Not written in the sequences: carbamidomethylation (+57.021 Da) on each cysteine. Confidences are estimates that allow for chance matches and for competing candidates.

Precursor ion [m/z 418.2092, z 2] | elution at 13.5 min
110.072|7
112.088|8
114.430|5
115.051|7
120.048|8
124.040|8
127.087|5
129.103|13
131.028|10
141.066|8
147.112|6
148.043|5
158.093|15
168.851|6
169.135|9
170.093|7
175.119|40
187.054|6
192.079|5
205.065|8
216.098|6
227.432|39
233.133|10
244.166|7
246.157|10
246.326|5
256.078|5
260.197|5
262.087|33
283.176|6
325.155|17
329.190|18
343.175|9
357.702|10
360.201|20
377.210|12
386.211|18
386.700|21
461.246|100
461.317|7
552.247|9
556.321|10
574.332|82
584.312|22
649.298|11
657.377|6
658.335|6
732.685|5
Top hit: GGM(+15.99)LTNAR 0.99
Elemental formula: C32H58N12O12S
Bond coverage: 6 of 7
Protein match: Small ribosomal subunit protein uS2m (MRPS2, Q9Y399)
Taxon: Homo sapiens
Order not shown by the fragments: none
Ions assigned: {"112.09": "immonium R-NH3", "115.05": "b2", "158.09": "y1-NH3", "175.12": "y1", "205.07": "internal GM(+15.99)", "216.10": "internal TN", "246.16": "y2", "262.09": "b3", "343.18": "y3-NH3", "360.20": "y3", "386.21": "prec-CH4SO^2", "461.25": "y4", "556.32": "y5-H2O", "574.33": "y5"}

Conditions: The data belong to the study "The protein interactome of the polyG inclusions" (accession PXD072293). Derived from Homo sapiens. Protease used: trypsin. Mass spectrometer timsTOF Pro, fragmentation HCD.